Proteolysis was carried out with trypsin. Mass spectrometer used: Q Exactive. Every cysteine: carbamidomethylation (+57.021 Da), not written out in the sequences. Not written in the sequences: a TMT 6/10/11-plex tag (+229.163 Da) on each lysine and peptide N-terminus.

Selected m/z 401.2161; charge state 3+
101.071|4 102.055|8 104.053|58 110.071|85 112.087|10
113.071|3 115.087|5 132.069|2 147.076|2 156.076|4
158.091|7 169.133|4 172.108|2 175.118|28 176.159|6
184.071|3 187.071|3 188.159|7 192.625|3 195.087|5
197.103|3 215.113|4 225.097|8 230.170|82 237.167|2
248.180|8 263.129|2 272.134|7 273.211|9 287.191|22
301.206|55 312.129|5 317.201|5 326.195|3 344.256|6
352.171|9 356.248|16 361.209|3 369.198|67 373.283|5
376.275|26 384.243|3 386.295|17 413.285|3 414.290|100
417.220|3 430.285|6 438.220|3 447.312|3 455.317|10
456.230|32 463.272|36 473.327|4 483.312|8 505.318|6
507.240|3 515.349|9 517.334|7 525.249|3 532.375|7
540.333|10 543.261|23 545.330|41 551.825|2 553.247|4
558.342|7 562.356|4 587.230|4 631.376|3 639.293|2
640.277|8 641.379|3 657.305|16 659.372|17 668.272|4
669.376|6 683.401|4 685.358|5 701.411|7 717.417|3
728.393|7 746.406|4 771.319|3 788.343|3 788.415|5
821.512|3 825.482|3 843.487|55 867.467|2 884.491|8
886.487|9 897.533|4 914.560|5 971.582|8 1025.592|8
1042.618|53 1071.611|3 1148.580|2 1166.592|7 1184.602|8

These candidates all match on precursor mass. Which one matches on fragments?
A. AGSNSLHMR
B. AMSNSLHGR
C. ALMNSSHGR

C
b and y ions matched to peaks: 2 for A, 3 for B and 12 for C.

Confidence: 0.99
Peak labels: [(104.05, "Imm-M"), (110.07, "Imm-H"), (112.09, "Imm-R-NH3"), (158.09, "y1-NH3"), (175.12, "y1"), (195.09, "internal-HG"), (197.10, "internal-SH-CO"), (215.11, "y2-NH3"), (225.10, "internal-SH"), (230.17, "intact tag"), (263.13, "y5-H2O²⁺"), (272.13, "y5²⁺"), (273.21, "a1"), (301.21, "b1"), (312.13, "internal-SSH"), (352.17, "y3-NH3"), (369.20, "y3"), (386.30, "a2"), (414.29, "b2"), (438.22, "y4-H2O"), (456.23, "y4"), (517.33, "a3"), (525.25, "y5-H2O"), (543.26, "y5"), (545.33, "b3"), (631.38, "a4"), (639.29, "y6-H2O"), (640.28, "y6-NH3"), (657.31, "y6"), (659.37, "b4"), (728.39, "b5-H2O"), (746.41, "b5"), (771.32, "y7-NH3"), (788.34, "y7")]